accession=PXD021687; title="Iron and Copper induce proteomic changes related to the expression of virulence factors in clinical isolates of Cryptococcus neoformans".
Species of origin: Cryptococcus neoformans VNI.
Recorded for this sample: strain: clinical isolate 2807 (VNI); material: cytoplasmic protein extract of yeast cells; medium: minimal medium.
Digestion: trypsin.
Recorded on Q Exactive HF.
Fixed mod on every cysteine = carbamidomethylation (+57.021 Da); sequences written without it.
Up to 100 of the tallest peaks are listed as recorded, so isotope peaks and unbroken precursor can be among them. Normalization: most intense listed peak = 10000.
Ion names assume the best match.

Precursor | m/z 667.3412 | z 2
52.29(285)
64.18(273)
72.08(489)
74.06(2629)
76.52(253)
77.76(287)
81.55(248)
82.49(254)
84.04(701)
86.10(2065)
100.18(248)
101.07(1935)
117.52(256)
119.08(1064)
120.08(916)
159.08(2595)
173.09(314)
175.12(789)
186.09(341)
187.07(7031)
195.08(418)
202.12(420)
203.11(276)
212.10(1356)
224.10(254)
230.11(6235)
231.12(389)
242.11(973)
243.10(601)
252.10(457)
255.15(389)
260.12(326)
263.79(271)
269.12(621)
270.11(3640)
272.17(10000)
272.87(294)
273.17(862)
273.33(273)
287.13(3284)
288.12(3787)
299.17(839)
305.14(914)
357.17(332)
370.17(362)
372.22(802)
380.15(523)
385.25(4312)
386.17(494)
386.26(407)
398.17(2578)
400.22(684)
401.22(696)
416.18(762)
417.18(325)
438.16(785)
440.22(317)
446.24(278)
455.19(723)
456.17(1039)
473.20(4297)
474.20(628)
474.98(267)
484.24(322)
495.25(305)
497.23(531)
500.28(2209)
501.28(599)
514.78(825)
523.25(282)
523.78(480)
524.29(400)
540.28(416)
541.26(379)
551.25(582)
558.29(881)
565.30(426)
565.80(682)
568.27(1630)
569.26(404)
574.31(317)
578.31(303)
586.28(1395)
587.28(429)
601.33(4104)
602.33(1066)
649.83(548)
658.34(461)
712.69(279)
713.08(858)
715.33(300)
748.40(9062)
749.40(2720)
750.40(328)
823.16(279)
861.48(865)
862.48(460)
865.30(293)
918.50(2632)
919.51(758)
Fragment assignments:
y1 +R 175.12
y2 +P 272.17
y3 +I 385.25
y4 +D 500.28
y5 +T 601.33
y6 +F 748.40
y7 +I 861.48
y8 +G 918.50
y9^2 +Q 523.78
y10^2 +T 574.31
b2 +DA 187.07
b3 +T 288.12
b4 +Q 416.18
b5 +G 473.20
b6 +I 586.28
y2-17 255.15
y9-18^2 514.78
y10-18^2 565.30
y10-17^2 565.80
b3-18 270.11
b4-18 398.17
b5-18 455.19
b5-17 456.17
b6-18 568.27
b7-18 715.33
a2 159.08
a3 260.12
a6 558.29
p-18^2 658.34
internal-AT 173.09
internal-QG 186.09
internal-TQ-28 202.12
internal-TQ-18 212.10
internal-TQ 230.11
internal-TQG-18 269.12
internal-TQG 287.13
internal-QGI 299.17
internal-TQGI 400.22
internal-QGIF 446.24
immonium T 74.06
immonium Q-17 84.04
immonium L/I 86.10
immonium Q 101.07
immonium F 120.08
internal-TQ isotope 231.12
y2 isotope 273.17
y3 isotope 386.26
b4 isotope 417.18
b5 isotope 474.20
y4 isotope 501.28
y9^2 isotope 524.29
b6 isotope 587.28
y5 isotope 602.33
y6 isotope 749.40
y6 2nd isotope 750.40
y7 isotope 862.48
y8 isotope 919.51
Match: DATQGIFTDIPR (prob. 99%)
Mods: none
Mass error: +0.4 ppm
Explained intensity: 84%
Cleavages seen: 10 of 11
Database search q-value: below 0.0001
Neutral mass: 1332.668 Da
Residues whose order the peaks leave open: D1-A2